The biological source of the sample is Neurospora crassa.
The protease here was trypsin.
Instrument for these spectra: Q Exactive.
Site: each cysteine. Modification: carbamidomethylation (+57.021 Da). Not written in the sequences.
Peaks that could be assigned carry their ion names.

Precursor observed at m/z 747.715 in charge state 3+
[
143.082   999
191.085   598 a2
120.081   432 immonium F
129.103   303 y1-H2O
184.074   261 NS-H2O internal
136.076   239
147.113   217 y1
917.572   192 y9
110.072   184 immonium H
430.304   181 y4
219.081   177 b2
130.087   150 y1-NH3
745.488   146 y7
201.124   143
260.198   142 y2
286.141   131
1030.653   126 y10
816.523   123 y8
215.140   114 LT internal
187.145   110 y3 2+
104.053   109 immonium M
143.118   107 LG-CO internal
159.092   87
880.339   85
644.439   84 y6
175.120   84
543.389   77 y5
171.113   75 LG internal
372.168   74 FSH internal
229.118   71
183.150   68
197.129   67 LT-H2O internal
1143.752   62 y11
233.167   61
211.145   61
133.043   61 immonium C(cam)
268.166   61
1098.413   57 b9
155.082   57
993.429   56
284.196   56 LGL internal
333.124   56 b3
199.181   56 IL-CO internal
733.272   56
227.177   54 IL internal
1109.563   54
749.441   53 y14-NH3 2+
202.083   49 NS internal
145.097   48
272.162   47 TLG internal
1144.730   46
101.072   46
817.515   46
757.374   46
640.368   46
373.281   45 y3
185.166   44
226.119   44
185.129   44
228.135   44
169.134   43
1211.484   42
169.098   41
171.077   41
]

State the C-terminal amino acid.
The residue is lysine (K).

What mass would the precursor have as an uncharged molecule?
A neutral mass of 2240.123 Da follows from (m/z − 1.00728) × 3.

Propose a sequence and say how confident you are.
SMNSCFSHFILTATTLGLLK (confidence 99%)

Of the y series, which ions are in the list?
y1, y2, y3, y4, y5, y6, y7, y8, y9, y10 and y11.

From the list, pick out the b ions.
b2, b3 and b9.